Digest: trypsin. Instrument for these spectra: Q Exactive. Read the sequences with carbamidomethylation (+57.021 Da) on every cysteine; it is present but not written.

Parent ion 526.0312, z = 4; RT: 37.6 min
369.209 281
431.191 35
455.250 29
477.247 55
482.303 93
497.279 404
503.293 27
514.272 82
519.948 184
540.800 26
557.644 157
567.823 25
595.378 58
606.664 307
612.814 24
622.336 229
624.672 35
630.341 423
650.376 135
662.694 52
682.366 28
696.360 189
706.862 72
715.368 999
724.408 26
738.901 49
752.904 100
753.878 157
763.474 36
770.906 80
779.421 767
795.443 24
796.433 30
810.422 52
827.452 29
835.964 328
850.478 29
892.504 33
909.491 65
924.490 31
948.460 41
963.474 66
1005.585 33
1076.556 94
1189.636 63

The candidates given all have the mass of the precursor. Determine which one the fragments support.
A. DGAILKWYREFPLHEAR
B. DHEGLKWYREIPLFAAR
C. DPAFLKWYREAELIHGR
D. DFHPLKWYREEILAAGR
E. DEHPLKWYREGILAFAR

Choice C, DPAFLKWYREAELIHGR. b and y ion matches: 1 for A, 1 for B, 19 for C, 4 for D and 1 for E.

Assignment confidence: 0.99
Fragment ions: 595.378 y5, 724.408 y6, 795.443 y7, 924.490 y8, 540.800 y9²⁺, 622.336 y10²⁺, 715.368 y11²⁺, 477.247 y11³⁺, 779.421 y12²⁺, 519.948 y12³⁺, 835.964 y13²⁺, 557.644 y13³⁺, 909.491 y14²⁺, 606.664 y14³⁺, 455.250 y14⁴⁺, 630.341 y15³⁺, 662.694 y16³⁺, 431.191 b4, 753.878 b12²⁺, 810.422 b13²⁺, 706.862 y11-NH3²⁺, 770.906 y12-NH3²⁺, 827.452 y13-NH3²⁺